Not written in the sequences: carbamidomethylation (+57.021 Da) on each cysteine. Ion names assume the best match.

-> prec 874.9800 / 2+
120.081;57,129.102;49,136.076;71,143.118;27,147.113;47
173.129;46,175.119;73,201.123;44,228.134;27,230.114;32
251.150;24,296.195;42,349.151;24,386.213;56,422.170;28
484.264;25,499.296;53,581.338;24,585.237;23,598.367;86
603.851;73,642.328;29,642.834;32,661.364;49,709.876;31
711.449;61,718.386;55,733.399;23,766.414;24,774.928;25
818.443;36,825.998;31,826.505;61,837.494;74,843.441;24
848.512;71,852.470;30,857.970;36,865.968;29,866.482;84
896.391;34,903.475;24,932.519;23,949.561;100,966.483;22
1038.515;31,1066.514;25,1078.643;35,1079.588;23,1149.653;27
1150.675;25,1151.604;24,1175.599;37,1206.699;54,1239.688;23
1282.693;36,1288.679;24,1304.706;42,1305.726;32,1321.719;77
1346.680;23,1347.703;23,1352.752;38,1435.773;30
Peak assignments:
mz,ion
173.129,a2
201.123,b2
228.134,internal LN
230.114,y2
251.150,internal HL
296.195,b3-H2O
386.213,y3
499.296,y4
581.338,y5-NH3
598.367,y5
603.851,y11++
661.364,y12++
709.876,y13-NH3++
711.449,y6
718.386,y13++
766.414,y14-NH3++
774.928,y14++
818.443,y15++
848.512,y7
865.968,precursor-H2O++
866.482,precursor-NH3++
932.519,y8-NH3
949.561,y8
1038.515,b10
1151.604,b11
1206.699,y11
1304.706,y12-NH3
1321.719,y12
1435.773,y13
Top candidate: LSLNN[Deamidated]GSITHLVIRPN
Conf.: 99%
Monoisotopic mass: 1747.9581 Da | Precursor error: -7.2 ppm | Backbone bonds with an ion: 12 of 15 | Protein match: Serine/threonine-protein phosphatase PGAM5, mitochondrial (PGAM5, Q96HS1) | Neutral mass: 1747.945 Da | Order taken from the database: G6-I8, P15-N16

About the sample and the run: The biological material was derived from Homo sapiens. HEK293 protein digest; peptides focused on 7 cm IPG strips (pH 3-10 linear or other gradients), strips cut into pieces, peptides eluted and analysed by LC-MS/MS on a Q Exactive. Sample conditions: run type: fraction series; strain: HEK293; material: cells; dose: 250 µg peptide; fraction: 06. Fragmentation technique: HCD.